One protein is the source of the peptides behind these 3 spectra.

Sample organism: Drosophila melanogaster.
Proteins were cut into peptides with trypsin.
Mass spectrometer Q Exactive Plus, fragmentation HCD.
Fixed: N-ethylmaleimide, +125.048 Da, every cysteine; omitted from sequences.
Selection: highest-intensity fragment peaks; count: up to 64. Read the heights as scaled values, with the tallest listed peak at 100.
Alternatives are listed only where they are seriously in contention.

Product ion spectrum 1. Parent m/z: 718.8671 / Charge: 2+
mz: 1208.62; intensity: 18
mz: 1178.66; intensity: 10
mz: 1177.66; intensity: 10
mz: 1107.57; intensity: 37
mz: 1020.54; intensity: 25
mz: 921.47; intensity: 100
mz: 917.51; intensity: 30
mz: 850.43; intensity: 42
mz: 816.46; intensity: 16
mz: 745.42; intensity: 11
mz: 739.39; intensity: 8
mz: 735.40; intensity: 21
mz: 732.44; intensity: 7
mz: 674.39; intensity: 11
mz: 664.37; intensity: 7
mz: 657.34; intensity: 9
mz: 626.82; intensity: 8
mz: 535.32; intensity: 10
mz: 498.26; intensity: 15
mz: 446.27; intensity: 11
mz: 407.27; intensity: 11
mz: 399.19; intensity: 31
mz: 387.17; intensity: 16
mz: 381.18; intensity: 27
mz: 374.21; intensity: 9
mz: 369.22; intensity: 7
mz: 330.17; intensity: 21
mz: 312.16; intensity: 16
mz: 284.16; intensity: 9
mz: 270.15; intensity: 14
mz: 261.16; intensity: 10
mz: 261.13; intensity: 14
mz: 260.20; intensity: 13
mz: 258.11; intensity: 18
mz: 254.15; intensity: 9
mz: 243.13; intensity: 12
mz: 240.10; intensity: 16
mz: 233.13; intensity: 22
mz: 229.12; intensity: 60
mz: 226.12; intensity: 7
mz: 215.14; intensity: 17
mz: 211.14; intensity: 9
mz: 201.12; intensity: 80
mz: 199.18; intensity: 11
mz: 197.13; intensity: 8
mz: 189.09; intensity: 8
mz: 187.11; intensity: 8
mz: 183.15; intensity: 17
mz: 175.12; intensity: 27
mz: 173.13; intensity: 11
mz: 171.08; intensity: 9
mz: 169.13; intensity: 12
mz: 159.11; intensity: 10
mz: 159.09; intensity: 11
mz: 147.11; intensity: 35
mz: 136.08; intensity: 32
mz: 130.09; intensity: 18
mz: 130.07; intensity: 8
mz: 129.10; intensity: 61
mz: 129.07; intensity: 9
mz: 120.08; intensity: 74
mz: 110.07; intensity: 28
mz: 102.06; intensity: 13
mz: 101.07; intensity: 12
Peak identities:
147.11	y1 +K
260.20	y2 +L
407.27	y3 +F
535.32	y4 +Q
664.37	y5 +E
735.40	y6 +A
850.43	y7 +D
921.47	y8 +A
1020.54	y9 +V
1107.57	y10 +S
1208.62	y11 +T
229.12	b2 +DL
330.17	b3 +T
129.10	y1-H2O
130.09	y1-NH3
312.16	b3-H2O
399.19	b4-H2O
498.26	b5-H2O
201.12	a2
159.11	internal SV-CO
171.08	internal TS-H2O
187.11	internal SV
189.09	internal TS
197.13	internal LT-H2O
215.14	internal LT
240.10	internal EQ-H2O
258.11	internal EQ
261.16	internal FL
101.07	Imm-Q
102.06	Imm-E
120.08	Imm-F
First choice: DLTSVADAEQFLK
Est. probability: 99%

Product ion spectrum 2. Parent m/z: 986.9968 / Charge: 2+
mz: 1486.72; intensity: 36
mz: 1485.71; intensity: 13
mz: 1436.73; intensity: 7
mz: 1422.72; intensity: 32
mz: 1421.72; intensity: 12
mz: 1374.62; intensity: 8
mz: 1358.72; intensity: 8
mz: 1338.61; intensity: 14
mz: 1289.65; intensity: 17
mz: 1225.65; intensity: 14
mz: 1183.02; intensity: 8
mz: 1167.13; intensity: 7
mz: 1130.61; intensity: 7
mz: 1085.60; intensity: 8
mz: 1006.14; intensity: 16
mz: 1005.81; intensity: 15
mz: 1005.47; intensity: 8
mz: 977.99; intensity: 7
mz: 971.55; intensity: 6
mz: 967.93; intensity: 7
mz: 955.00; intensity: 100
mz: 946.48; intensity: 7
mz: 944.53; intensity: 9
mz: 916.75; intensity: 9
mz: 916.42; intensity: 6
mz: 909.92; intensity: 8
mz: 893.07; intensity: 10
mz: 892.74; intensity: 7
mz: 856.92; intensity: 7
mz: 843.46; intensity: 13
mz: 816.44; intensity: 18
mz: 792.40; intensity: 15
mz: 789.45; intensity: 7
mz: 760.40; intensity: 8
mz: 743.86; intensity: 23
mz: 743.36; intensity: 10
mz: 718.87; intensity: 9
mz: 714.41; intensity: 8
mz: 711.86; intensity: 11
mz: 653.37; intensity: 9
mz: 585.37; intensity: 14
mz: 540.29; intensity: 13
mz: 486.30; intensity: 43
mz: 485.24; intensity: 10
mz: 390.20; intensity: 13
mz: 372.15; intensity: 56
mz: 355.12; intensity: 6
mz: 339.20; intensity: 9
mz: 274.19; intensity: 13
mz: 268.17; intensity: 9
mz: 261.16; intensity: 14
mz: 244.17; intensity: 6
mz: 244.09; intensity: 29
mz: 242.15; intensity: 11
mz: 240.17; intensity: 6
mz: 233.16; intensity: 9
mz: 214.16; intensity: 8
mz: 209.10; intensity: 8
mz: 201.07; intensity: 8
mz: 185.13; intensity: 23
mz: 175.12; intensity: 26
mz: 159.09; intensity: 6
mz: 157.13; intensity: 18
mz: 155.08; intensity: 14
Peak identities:
175.12	y1 +R
486.30	y4 +PTI
585.37	y5 +V
714.41	y6 +E
843.46	y7 +E
971.55	y8 +K
1085.60	y9 +N
1289.65	y11 +GM[+15.9949]
1436.73	y12 +F
718.87	y12^2
792.40	y13^2 +F
856.92	y14^2 +E
261.16	b2 +IF
390.20	b3 +E
1225.65	y11-CH4SO
760.40	y13-CH4SO^2
233.16	a2
955.00	precursor-CH4SO^2
977.99	precursor-H2O^2
First choice: IFEFFGM[+15.9949]NKEEVPTIR
Est. probability: 99%

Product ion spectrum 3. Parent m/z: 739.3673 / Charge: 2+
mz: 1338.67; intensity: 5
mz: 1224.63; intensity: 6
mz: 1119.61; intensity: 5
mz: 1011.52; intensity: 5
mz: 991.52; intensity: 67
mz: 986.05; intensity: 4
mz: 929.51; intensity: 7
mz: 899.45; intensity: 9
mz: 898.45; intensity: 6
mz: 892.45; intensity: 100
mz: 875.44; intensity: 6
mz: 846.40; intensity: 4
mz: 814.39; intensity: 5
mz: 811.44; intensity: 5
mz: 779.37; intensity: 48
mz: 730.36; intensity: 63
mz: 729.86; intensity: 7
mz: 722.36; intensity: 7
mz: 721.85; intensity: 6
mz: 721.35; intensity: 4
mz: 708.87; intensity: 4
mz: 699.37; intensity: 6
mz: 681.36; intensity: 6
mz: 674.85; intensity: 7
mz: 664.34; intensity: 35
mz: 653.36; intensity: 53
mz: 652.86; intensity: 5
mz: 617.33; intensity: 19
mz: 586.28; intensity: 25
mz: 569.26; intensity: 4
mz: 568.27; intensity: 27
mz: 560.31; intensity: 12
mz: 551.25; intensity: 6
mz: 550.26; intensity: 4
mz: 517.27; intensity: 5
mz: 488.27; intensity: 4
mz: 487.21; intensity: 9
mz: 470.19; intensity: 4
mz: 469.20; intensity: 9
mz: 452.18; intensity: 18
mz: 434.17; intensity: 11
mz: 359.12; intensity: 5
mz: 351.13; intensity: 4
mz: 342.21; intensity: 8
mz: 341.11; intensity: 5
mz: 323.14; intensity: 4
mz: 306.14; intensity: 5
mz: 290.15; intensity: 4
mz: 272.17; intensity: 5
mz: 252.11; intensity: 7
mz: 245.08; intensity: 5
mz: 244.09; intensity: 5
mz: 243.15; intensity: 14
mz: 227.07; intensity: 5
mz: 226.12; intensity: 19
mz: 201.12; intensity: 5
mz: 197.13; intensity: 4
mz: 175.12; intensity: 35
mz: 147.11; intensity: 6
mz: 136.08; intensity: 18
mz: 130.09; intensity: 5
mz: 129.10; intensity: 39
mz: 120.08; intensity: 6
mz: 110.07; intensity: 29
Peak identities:
175.12	y1 +R
290.15	y2 +D
517.27	y4 +NL
664.34	y5 +F
779.37	y6 +D
892.45	y7 +I
991.52	y8 +V
1119.61	y9 +K
560.31	y9^2
617.33	y10^2 +N
674.85	y11^2 +D
245.08	b2 +ED
359.12	b3 +N
487.21	b4 +K
586.28	b5 +V
699.37	b6 +I
814.39	b7 +D
227.07	b2-H2O
341.11	b3-H2O
469.20	b4-H2O
470.19	b4-NH3
568.27	b5-H2O
569.26	b5-NH3
681.36	b6-H2O
730.36	precursor-H2O^2
243.15	internal NK
342.21	internal NKV
120.08	Imm-F
First choice: EDNKVIDFNLDR
Est. probability: 99%

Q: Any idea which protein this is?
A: Protein disulfide-isomerase (Pdi, P54399).

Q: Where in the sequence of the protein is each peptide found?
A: DLTSVADAEQFLK (139-151), IFEFFGMNKEEVPTIR (301-316), EDNKVIDFNLDR (449-460).

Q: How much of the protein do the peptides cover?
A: Coverage: 41 of 496 residues, 8%.